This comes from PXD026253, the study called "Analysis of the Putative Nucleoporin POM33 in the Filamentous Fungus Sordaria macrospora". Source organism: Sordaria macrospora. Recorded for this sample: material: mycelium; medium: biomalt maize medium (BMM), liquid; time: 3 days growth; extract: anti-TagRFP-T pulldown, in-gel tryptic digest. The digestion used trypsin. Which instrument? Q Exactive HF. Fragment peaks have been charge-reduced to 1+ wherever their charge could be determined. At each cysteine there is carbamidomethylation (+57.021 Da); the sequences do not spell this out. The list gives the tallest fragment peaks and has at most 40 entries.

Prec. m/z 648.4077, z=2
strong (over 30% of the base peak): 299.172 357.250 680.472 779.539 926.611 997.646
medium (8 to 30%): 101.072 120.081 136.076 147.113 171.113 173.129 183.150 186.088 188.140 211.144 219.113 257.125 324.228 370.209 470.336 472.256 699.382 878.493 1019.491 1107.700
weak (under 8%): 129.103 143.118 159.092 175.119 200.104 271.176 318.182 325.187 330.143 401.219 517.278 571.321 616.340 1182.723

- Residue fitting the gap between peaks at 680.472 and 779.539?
  Gap 99.067: valine (V), residue mass 99.068.

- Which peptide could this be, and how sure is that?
  LGQAFVPILPIK
Confidence: confident
Other possibilities: n/a

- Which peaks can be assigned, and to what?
  101.072 (immonium Q); 120.081 (immonium F); 129.103 (y1-H2O); 143.118 (a2); 147.113 (y1); 171.113 (b2); 183.150 (internal PI-CO); 186.088 (internal GQ); 200.104 (internal QA); 211.144 (internal PI); 219.113 (internal AF); 257.125 (internal GQA); 271.176 (a3); 299.172 (b3); 318.182 (internal AFV); 324.228 (internal PIL); 357.250 (y3); 370.209 (b4); 470.336 (y4); 517.278 (b5); 616.340 (b6); 680.472 (y6); 779.539 (y7); 926.611 (y8); 997.646 (y9); 1182.723 (y11)

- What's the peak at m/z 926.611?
  The annotation at m/z 926.611 is y8, which stands for the last 8 residues (FVPILPIK), charge 1+.

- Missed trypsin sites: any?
  Missed sites: 0.

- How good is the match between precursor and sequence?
  Expected m/z 648.4079; deviation -0.3 ppm.

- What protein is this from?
  DUF3176 domain containing protein (SMACR_07646, A0A8S8ZSX9), residues 353 to 364.